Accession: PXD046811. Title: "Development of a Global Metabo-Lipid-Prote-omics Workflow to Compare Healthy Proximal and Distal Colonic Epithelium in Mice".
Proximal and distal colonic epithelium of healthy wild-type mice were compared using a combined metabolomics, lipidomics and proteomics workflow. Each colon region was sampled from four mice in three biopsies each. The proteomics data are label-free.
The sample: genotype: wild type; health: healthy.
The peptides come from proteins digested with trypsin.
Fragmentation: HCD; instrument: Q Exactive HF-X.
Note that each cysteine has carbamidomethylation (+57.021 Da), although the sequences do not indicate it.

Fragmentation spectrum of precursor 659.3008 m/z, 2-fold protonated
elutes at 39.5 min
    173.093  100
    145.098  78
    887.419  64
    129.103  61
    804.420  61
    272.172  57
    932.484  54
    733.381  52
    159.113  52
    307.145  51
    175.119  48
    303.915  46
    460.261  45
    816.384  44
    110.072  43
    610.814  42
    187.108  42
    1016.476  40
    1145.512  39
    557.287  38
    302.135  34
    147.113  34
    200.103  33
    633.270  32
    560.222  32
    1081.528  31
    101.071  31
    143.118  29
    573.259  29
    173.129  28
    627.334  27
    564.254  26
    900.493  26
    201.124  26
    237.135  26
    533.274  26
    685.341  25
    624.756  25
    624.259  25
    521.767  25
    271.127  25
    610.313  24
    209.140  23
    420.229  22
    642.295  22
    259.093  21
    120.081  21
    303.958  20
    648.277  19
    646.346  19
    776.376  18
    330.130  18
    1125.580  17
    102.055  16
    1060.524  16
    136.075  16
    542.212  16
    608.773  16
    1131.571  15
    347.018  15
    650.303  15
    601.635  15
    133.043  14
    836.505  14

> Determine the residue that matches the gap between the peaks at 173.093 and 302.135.
Delta = 129.042; match: glutamate (E) (residue mass 129.043).

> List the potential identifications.
TAEEAMQHICK (secure)

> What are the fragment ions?
101.07 -> immonium Q, 102.06 -> immonium E, 110.07 -> immonium H, 129.10 -> y1-18, 133.04 -> immonium C(cam), 145.10 -> a2, 147.11 -> y1, 173.09 -> b2, 302.14 -> b3, 307.15 -> y2, 330.13 -> internal AEE, 420.23 -> y3, 557.29 -> y4, 564.25 -> y9-18^2, 573.26 -> y9^2, 608.77 -> y10^2, 650.30 -> parent-18^2, 685.34 -> y5, 816.38 -> y6, 887.42 -> y7, 1016.48 -> y8, 1145.51 -> y9
Probably co-isolated: SVAQQASLTEQR (2+, m/z 659.34): 175.12 -> y1, 187.11 -> b2, 733.38 -> y6, 804.42 -> y7, 932.48 -> y8, 1131.57 -> y10